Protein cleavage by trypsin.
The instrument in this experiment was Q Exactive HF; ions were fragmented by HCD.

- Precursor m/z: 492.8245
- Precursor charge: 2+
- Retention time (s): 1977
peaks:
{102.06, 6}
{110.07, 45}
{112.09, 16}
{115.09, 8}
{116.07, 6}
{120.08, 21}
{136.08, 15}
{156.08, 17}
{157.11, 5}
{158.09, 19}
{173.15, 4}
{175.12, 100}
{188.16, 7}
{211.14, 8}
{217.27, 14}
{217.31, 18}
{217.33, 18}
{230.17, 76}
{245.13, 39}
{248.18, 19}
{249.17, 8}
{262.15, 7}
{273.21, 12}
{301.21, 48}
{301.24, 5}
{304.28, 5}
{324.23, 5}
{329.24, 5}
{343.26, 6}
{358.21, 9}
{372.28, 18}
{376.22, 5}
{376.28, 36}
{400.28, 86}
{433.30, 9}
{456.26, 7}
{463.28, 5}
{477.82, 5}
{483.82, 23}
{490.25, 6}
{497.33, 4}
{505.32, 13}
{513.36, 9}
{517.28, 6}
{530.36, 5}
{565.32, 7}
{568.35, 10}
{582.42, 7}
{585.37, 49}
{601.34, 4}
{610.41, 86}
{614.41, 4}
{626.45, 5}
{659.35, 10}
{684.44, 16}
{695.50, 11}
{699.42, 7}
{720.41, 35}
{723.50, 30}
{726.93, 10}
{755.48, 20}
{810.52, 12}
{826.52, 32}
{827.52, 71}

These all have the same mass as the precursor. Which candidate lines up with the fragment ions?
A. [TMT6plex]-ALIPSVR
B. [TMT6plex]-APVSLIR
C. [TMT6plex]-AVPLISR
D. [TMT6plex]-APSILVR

The answer is [TMT6plex]-AVPLISR, option C. A count of matched b and y ions gives 4 for A, 5 for B, 9 for C and 4 for D.

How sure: 95%
Peak annotations:
- 175.12: y1
- 262.15: y2
- 585.37: y5
- 684.44: y6
- 301.21: b1
- 400.28: b2
- 497.33: b3
- 610.41: b4
- 723.50: b5
- 157.11: y1-18
- 158.09: y1-17
- 245.13: y2-17
- 358.21: y3-17
- 568.35: y5-17
- 273.21: a1
- 372.28: a2
- 582.42: a4
- 695.50: a5
- 483.82: p-18^2
- 211.14: internal-PL
- 324.23: internal-PLI
- 112.09: Imm-R-17
- 230.17: whole tag